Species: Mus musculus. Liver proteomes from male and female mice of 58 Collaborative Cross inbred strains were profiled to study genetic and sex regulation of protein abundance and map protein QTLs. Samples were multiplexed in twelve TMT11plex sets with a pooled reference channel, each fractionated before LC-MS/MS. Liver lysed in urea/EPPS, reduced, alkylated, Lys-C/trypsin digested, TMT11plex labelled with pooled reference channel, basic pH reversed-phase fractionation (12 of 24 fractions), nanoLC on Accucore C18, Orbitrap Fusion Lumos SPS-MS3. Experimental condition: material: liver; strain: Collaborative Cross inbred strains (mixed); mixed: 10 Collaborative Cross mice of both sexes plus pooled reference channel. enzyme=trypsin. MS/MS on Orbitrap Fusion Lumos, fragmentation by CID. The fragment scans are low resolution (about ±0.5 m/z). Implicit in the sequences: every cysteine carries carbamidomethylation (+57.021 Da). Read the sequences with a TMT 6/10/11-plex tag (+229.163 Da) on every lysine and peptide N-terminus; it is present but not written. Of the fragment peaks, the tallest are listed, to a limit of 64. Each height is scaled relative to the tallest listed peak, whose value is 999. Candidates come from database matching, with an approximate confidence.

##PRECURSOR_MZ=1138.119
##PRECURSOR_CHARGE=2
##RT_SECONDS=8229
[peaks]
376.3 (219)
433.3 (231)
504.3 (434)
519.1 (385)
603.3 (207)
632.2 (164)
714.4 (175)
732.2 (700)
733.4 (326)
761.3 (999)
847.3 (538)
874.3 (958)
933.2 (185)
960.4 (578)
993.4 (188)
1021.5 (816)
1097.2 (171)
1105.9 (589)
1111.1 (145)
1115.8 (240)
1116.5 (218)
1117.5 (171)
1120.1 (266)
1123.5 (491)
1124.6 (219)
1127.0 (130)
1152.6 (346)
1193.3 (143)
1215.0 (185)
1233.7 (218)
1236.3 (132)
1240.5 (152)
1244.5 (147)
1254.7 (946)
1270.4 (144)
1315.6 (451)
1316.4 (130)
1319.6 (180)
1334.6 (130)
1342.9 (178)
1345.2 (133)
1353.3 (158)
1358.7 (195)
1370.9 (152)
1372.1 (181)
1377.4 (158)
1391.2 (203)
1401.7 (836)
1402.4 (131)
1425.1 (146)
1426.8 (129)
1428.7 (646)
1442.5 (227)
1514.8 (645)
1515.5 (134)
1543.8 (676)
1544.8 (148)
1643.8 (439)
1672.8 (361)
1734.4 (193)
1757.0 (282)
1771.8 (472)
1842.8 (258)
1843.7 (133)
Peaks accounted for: y(1) +K = 376.3; y(2) +G = 433.3; y(3) +A = 504.3; y(4) +V = 603.3; y(5) +E = 732.2; y(6) +N(+0.98) = 847.3; y(7) +L = 960.4; y(8) +Y = 1123.5; y(9) +M = 1254.7; y(10) +F = 1401.7; y(11) +L = 1514.8; y(12) +E = 1643.8; y(13) +L = 1757.0; b(3) +TTS = 519.1; b(4) +L = 632.2; b(5) +E = 761.3; b(6) +L = 874.3; b(7) +F = 1021.5; b(8) +M = 1152.6; b(9) +Y = 1315.6; b(10) +L = 1428.7; b(11) +N(+0.98) = 1543.8; b(12) +E = 1672.8; b(13) +V = 1771.8; b(14) +A = 1842.8; y(5)-H2O = 714.4; a(7) = 993.4; y(5) iso1 = 733.4; y(8) iso1 = 1124.6; b(11) iso1 = 1544.8
Putative peptide: TTSLELFMYLN(+0.98)EVAGK
Reliability: 0.99
Other contenders: none
Formula: C98[13C]8H169N19[15N]2O31S | Monoisotopic mass: 2274.2223 Da | Share of listed intensity explained: 70% | Cleavages seen: 13 of 15 | Source protein: Argininosuccinate synthase (Ass1, P16460) | Protein positions: 245-260 | Organism: Mus musculus | Order not shown by the fragments: T1-S3